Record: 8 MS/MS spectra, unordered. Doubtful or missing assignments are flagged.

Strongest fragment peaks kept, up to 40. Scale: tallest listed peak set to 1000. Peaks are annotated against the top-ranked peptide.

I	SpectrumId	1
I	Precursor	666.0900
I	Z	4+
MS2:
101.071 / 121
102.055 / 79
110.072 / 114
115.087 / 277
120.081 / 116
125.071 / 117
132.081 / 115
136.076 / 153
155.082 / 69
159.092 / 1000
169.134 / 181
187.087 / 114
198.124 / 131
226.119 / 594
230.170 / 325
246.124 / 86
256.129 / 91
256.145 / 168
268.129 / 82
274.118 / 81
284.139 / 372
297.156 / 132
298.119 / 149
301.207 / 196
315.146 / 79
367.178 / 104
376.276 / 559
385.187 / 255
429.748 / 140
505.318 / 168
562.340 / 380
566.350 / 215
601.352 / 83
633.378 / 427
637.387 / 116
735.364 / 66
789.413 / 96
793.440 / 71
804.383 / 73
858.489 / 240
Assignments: nothing assigned
Match: none found

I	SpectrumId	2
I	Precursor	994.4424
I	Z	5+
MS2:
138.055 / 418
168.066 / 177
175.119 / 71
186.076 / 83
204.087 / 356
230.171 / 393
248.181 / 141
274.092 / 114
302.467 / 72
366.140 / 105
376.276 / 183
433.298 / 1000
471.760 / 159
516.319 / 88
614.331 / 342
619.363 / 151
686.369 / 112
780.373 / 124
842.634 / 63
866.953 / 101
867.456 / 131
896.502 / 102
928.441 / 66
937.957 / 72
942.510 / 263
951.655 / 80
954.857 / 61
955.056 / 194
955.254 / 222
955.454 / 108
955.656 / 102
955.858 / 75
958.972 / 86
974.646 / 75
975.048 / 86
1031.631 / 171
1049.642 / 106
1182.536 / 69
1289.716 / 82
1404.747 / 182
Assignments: nothing assigned
Match: none found

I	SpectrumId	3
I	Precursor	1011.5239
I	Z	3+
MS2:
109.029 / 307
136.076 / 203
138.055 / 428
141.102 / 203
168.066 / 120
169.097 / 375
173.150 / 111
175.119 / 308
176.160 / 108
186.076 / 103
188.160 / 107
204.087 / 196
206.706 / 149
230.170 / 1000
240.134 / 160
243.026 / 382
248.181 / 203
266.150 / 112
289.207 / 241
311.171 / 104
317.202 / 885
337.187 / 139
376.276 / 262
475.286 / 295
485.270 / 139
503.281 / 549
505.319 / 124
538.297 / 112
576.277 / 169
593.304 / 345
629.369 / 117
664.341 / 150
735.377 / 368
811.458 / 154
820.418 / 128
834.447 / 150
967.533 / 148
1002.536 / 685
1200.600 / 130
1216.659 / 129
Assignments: nothing assigned
Match: no peptide assigned

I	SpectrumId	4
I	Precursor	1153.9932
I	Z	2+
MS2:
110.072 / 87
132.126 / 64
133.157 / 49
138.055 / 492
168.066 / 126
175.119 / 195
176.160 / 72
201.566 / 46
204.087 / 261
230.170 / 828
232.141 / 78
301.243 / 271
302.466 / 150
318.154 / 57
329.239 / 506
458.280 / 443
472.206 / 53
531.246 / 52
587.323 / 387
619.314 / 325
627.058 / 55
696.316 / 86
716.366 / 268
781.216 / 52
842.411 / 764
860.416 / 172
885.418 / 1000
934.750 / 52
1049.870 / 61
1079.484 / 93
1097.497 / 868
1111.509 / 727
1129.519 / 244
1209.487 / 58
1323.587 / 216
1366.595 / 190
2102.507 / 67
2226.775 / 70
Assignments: y1 175.119 | y2 232.141 | y6 619.314 | y8 885.418 | y10 1097.497 | y13 1366.595 | b1 329.239 | b2 458.280 | b3 587.323 | b4 716.366 | b9 1209.487 | y5-NH3 531.246 | y10-H2O 1079.484 | b6-H3PO4 842.411 | b9-H3PO4 1111.509 | b11-H3PO4 1323.587 | a1 301.243 | H immonium 110.072 | whole tag 230.170
Match: [TMT6plex]-VEEEGS[Phospho]PGDPDHEASTQGR picked at isotope +1
Reliability: 99%
Other contenders: none close
PTMs: a TMT 6/10/11-plex tag on the N-terminus and phosphorylation on S6 | Formula: C87[13C]4H142N26[15N]O41P

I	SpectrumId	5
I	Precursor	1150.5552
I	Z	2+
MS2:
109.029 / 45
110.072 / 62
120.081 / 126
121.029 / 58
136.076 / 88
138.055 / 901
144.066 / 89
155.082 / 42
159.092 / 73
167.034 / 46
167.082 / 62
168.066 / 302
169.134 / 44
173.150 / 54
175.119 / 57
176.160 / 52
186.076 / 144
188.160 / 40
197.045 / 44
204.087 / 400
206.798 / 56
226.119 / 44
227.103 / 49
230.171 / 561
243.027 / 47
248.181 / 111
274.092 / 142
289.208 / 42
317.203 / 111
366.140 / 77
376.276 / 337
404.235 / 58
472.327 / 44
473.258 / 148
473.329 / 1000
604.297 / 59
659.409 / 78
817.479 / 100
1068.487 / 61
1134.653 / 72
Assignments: y1 376.276 | y2 473.329 | y3 659.409 | y5 817.479 | y8 1134.653 | b1 317.203 | b2 404.235 | b3-H3PO4 473.258 | b4-H3PO4 604.297 | b8-H3PO4 1068.487 | a1 289.208 | F immonium 120.081 | Y immonium 136.076 | W immonium 159.092 | whole tag 230.171
Match: [TMT6plex]-SSS[Phospho]MSYVDGFIGTWPK[TMT6plex]
Reliability: 70%
Other contenders: [TMT6plex]-SSSMS[Phospho]YVDGFIGTWPK[TMT6plex] 25%

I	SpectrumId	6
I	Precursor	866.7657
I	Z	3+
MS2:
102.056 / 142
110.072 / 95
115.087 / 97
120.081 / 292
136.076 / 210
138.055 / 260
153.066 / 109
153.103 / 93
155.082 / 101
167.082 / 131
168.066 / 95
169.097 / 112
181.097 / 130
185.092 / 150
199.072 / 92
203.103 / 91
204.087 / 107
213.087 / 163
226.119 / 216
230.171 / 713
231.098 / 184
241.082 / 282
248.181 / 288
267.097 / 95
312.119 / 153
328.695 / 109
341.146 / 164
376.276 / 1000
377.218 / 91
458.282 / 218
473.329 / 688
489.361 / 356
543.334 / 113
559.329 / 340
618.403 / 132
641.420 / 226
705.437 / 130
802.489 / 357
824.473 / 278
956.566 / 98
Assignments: nothing assigned
Match: unknown

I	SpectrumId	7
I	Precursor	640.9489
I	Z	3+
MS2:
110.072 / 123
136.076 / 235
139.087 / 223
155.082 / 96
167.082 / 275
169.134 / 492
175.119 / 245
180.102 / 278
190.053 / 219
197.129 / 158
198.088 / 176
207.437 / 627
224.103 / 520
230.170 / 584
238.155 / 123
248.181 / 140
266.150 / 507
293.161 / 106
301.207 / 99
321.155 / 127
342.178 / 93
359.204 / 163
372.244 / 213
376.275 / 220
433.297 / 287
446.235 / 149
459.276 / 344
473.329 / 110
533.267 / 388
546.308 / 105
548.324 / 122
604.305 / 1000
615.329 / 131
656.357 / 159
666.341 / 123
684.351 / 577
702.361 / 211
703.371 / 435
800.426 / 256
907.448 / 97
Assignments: y1 175.119 | y3 359.204 | y4 446.235 | y5 533.267 | y6 604.305 | y7 703.371 | y8 800.426 | b1 301.207 | b2 372.244 | b3 459.276 | b4 546.308 | y3-NH3 342.178 | b5-H2O 615.329 | b6-H3PO4 702.361 | whole tag 230.170
Match: [TMT6plex]-AASSSS[Phospho]PGS[Phospho]PVASSPSR
Reliability: 70%
Other contenders: [TMT6plex]-AASSS[Phospho]SPGS[Phospho]PVASSPSR 25%

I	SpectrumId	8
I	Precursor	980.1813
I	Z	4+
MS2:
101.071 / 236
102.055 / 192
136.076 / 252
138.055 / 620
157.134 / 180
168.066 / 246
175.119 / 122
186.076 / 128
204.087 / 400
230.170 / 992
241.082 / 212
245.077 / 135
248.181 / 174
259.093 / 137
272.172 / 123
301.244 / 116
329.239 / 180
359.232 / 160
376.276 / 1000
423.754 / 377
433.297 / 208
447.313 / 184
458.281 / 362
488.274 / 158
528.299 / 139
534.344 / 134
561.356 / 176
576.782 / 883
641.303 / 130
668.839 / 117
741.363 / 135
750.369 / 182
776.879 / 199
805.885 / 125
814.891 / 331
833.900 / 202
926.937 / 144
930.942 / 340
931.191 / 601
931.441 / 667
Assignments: nothing assigned
Match: no confident match

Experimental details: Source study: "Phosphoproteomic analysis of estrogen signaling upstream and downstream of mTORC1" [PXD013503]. Species of origin: Homo sapiens. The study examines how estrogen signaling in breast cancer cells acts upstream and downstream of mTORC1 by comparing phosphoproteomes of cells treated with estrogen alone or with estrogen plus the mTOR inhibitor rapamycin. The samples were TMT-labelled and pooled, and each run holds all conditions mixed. Instrument for these spectra: Q Exactive.